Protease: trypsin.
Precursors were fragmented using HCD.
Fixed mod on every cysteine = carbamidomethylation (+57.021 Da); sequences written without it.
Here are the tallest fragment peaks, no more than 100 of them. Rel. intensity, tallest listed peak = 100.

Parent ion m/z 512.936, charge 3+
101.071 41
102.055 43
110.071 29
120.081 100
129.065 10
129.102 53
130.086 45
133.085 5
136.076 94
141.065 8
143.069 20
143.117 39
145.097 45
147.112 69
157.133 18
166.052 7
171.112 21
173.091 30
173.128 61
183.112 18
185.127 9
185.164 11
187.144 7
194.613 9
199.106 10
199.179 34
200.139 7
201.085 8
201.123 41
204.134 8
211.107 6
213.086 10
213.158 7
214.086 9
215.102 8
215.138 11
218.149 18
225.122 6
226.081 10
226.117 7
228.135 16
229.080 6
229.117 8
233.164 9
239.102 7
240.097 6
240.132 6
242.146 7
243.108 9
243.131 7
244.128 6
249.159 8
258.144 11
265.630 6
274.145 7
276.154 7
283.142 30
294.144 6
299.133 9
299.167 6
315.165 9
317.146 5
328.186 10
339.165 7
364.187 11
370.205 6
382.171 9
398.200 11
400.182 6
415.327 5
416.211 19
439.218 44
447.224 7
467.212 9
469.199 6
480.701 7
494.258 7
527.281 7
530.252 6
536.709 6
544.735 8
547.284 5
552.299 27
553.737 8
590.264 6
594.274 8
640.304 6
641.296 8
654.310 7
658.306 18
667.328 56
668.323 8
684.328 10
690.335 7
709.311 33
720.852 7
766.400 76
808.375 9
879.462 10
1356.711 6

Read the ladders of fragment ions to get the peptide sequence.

The 3+ precursor at m/z 512.936 corresponds to a neutral mass of 1535.786 Da.

For the y series, read from the C-terminus and start from water plus a proton (19.018):
y1 147.112: +128.094 = K
y2 276.154: +129.042 = E
y3 439.218: +163.064 = Y
y4 552.299: +113.081 = L/I
y5 667.328: +115.029 = D
y6 766.400: +99.072 = V
Taking the last y ion from MH+ leaves 770.39 = a gap of unknown composition

Series: b; read from: N-terminus; start: a proton (1.007):
b2 173.091: +172.084 = maybe A + T; order not shown
b4 317.146: +144.055 = maybe G + S; order not shown
b5 416.211: +99.065 = V
b6 530.252: +114.041 = N
b7 658.306: +128.054 = Q

Given the precursor mass, the b ion at 658.306 and the y ion at 766.400 break bonds that are 113.09 apart: L/I

From these steps alone: [172.084 Da][144.055 Da]VNQLVDLYEK. Any L could be I.

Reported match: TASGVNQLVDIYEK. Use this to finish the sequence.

TA accounts for the 172.084 gap (calc. 172.085).
SG accounts for the 144.055 gap (calc. 144.053).
Peptide mass: 1535.783 Da (calculated).

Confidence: 0.99
Peak identities: 101.071 = imm(Q), 102.055 = imm(E), 129.102 = y1-H2O, 130.086 = y1-NH3, 136.076 = imm(Y), 145.097 = a2, 147.112 = y1, 173.091 = b2, 211.107 = y3-H2O^2, 226.117 = internal SGV-H2O, 244.128 = internal SGV, 258.144 = y2-H2O, 276.154 = y2, 299.133 = b4-H2O, 315.165 = internal ASGV, 317.146 = b4, 328.186 = internal LVD, 398.200 = b5-H2O, 416.211 = b5, 439.218 = y3, 530.252 = b6, 552.299 = y4, 640.304 = b7-H2O, 641.296 = b7-NH3, 658.306 = b7, 667.328 = y5, 766.400 = y6